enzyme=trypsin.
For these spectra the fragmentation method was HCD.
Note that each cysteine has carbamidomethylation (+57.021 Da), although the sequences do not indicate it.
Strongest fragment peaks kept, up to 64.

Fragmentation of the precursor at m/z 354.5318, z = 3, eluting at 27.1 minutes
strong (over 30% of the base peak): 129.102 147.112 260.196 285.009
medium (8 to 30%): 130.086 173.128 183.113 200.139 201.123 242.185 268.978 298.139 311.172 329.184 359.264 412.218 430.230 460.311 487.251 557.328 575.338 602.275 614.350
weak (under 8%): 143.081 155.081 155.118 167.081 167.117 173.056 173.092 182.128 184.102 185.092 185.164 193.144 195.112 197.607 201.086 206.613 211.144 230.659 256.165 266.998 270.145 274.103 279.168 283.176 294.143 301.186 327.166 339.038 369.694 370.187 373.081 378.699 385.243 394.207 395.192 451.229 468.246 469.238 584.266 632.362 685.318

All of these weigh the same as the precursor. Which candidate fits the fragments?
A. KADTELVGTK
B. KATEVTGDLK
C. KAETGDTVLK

Candidate C. Matches among the b and y ions: 2 for A, 6 for B and 12 for C.

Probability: 0.99
Labelled peaks: 129.102 y1-H2O, 130.086 y1-NH3, 147.112 y1, 173.056 internal GD, 173.092 internal AE-CO, 173.128 internal TV-CO, 182.128 b2-H2O, 183.113 b2-NH3, 200.139 b2, 201.086 internal AE, 201.123 internal TV, 206.613 b4-H2O(2+), 230.659 y4(2+), 242.185 y2-H2O, 260.196 y2, 274.103 internal TGD, 279.168 y5-H2O(2+), 301.186 a3, 311.172 b3-H2O, 329.184 b3, 359.264 y3, 412.218 b4-H2O, 430.230 b4, 460.311 y4, 469.238 b5-H2O, 487.251 b5, 557.328 y5-H2O, 575.338 y5, 584.266 b6-H2O, 602.275 b6, 614.350 y6-H2O, 632.362 y6, 685.318 b7-H2O